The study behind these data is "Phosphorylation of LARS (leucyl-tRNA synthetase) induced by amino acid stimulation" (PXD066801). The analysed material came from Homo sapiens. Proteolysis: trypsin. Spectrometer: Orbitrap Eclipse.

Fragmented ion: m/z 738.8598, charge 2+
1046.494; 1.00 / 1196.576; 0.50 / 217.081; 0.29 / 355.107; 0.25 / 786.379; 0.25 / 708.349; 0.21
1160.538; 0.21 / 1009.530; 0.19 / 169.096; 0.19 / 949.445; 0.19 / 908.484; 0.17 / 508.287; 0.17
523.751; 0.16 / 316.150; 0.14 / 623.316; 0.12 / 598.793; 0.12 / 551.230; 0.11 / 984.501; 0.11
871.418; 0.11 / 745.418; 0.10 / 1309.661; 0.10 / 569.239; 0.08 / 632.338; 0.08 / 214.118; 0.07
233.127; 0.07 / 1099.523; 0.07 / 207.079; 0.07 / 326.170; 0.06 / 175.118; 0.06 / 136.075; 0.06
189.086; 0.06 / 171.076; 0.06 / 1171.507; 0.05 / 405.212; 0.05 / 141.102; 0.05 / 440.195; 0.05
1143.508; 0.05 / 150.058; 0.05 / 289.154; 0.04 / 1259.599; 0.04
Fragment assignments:
  405.212 y4
  632.338 y6
  745.418 y7
  908.484 y8
  1009.530 y9
  355.107 b3
  569.239 b5
  551.230 b5-H2O
  136.075 imm. Y
Proposed sequence: C[Carbamidomethyl]PN[Ammonia-loss]LTYLNLSGNK
Assignment confidence: 75%
Runners-up: none found
Precursor neutral mass: 1475.705 Da